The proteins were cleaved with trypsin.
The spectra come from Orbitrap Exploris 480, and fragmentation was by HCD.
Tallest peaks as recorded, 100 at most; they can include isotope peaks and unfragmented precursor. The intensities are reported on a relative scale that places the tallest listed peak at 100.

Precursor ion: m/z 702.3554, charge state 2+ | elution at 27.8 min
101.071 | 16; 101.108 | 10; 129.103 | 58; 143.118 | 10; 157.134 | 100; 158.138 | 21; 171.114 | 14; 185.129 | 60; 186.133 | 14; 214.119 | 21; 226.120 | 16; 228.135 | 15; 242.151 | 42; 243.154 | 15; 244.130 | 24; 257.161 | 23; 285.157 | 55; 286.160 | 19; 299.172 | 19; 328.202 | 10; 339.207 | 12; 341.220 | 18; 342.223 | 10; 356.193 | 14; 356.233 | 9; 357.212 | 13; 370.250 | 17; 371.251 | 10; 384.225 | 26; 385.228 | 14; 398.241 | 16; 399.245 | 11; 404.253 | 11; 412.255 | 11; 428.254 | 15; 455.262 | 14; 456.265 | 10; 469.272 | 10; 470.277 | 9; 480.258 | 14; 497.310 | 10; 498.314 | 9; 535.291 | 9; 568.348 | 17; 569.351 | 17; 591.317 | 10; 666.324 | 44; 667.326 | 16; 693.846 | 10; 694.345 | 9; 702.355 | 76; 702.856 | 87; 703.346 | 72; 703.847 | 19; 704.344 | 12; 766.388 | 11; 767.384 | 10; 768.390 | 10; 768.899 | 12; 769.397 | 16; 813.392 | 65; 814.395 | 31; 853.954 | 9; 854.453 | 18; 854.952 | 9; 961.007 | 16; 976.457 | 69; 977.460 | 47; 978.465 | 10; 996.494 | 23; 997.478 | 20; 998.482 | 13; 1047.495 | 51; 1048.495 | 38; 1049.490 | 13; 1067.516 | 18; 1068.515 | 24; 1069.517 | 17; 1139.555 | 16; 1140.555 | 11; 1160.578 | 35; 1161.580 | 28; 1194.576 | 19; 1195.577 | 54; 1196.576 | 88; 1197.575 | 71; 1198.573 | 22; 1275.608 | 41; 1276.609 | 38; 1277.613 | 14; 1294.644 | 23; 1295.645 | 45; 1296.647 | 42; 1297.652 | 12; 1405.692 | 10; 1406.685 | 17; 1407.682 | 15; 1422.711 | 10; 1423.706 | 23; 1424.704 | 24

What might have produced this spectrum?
{"KDLAYFGEFGTR": "confident"}

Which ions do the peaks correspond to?
- 101.108: a1
- 226.120: b2-H2O
- 244.130: b2
- 339.207: b3-H2O
- 357.212: b3
- 428.254: b4
- 480.258: y4
- 591.317: b5
- 666.324: y6
- 667.326: y6 M+1
- 693.846: precursor-NH3^2
- 694.345: precursor-NH3^2 M+1
- 702.355: precursor^2
- 702.856: precursor^2 M+1
- 813.392: y7
- 814.395: y7 M+1
- 976.457: y8
- 977.460: y8 M+1
- 978.465: y8 M+2
- 1047.495: y9
- 1048.495: y9 M+1
- 1049.490: y9 M+2
- 1160.578: y10
- 1161.580: y10 M+1
- 1275.608: y11
- 1276.609: y11 M+1
- 1277.613: y11 M+2
Looks chimeric with: LAGGVAVIQVGAATETEMKEK, charge 3, m/z 701.38; its peaks: b2 185.129, b3 242.151, b4 299.172, b5 398.241, y3 404.253, y4 535.291, b7 568.348, y11 1194.576